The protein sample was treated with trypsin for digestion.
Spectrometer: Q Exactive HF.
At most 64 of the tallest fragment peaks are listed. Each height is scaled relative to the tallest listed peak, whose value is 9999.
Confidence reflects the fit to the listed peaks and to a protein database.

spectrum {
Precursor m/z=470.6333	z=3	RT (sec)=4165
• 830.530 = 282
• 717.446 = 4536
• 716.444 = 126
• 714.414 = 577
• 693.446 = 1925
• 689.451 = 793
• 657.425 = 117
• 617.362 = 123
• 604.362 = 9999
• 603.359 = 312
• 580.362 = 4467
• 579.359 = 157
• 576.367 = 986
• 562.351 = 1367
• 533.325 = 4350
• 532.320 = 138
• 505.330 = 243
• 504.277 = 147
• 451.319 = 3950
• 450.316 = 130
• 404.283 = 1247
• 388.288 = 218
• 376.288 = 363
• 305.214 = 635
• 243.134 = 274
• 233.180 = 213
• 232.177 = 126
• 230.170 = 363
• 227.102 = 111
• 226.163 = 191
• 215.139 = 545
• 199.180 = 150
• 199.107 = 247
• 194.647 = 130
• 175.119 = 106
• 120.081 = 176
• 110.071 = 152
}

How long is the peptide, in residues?
The peptide has 7 residues.

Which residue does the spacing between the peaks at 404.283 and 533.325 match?
gap=129.042; residue=glutamate (E); residue mass=129.043

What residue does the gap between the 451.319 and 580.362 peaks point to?
That is a gap of 129.043, so it matches glutamate (E) (residue mass 129.043).

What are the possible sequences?
(tmtpro)-VEAILEK(tmtpro)
Reliability: 99%

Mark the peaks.
215.139	internal LE-CO
226.163	y1++
243.134	internal LE
305.214	tag ion
376.288	a1
404.283	b1
451.319	y1
505.330	a2
533.325	b2
562.351	y2-H2O
576.367	a3
580.362	y2
604.362	b3
689.451	a4
693.446	y3
717.446	b4
830.530	b5

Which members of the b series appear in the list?
b1, b2, b3, b4 and b5.

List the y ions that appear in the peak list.
y1, y2 and y3.

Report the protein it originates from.
BAG family molecular chaperone regulator 3 (Bag3, A6IA08), residues 427 to 433.